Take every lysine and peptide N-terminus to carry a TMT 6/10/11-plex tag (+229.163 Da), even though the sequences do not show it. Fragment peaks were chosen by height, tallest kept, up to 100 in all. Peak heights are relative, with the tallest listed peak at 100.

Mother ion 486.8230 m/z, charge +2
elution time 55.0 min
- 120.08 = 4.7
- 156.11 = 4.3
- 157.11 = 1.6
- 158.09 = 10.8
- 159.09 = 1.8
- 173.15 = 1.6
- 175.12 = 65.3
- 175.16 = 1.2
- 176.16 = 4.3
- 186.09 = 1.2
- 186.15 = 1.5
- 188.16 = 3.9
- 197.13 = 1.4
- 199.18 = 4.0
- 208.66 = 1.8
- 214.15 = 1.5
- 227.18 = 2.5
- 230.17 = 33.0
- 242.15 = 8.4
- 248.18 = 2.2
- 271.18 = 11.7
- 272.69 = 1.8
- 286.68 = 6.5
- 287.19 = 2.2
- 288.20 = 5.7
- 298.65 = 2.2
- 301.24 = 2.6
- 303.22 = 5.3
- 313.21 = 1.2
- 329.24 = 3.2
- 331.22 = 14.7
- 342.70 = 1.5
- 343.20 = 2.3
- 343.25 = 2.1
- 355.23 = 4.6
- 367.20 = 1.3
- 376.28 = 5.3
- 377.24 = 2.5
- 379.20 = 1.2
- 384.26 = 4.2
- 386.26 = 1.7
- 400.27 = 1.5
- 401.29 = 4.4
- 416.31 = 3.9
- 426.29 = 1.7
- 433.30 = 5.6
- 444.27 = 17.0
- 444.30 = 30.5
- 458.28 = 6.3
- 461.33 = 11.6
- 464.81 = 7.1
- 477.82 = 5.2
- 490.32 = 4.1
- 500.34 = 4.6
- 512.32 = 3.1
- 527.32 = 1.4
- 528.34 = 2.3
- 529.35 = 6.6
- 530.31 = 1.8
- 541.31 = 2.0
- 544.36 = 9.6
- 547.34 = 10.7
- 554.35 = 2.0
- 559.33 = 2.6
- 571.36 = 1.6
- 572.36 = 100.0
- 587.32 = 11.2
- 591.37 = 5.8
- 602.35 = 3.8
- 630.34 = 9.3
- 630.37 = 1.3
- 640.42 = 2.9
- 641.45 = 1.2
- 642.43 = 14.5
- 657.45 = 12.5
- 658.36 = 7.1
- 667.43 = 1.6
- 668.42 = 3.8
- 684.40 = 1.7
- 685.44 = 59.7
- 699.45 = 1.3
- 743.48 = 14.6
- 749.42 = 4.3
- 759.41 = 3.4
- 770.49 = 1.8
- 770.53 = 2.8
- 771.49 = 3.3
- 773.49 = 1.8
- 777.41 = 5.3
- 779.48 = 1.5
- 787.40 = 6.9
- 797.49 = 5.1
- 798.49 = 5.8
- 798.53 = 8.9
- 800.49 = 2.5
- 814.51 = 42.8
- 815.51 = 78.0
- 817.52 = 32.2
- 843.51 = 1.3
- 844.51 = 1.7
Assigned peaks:
175.12  y(1)+
288.20  y(2)+
401.29  y(3)+
529.35  y(5)+
642.43  y(6)+
331.22  b(1)+
444.30  b(2)+
572.36  b(4)+
685.44  b(5)+
798.53  b(6)+
157.11  y(1)-H2O+
158.09  y(1)-NH3+
271.18  y(2)-NH3+
384.26  y(3)-NH3+
512.32  y(5)-NH3+
313.21  y(6)-NH3++
426.29  b(2)-H2O+
554.35  b(4)-H2O+
667.43  b(5)-H2O+
303.22  a(1)+
416.31  a(2)+
544.36  a(4)+
657.45  a(5)+
770.53  a(6)+
477.82  parent-H2O++
199.18  internal-LL-CO
227.18  internal-LL
242.15  internal-IAG
355.23  internal-IAGL
230.17  cleaved tag
Ranking:
1. TIAGLLR (confidence 0.95)
Precursor mass error: -1.7 ppm | Intensity explained: 52% | Protein match: EG:86E4.5 protein (Ocrl, O46094) | Protein positions: 586-592
Further peaks fit a co-eluting peptide: VDWFHNGK [z=3] - y(1)+ 376.28, y(2)+ 433.30, b(2)+ 444.27, y(3)+ 547.34, b(3)+ 630.34, y(4)+ 684.40, b(4)+ 777.41

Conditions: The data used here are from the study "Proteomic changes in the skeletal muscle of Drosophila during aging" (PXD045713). Material from Drosophila melanogaster was analysed. Sample conditions: run type: fraction series; strain: w1118; material: thorax (skeletal muscle), male; mixed conditions: age 1 week and 8 weeks; fraction: 6. Proteins were subjected to digestion with trypsin. Fragmentation was carried out by HCD, with Orbitrap Fusion as the instrument.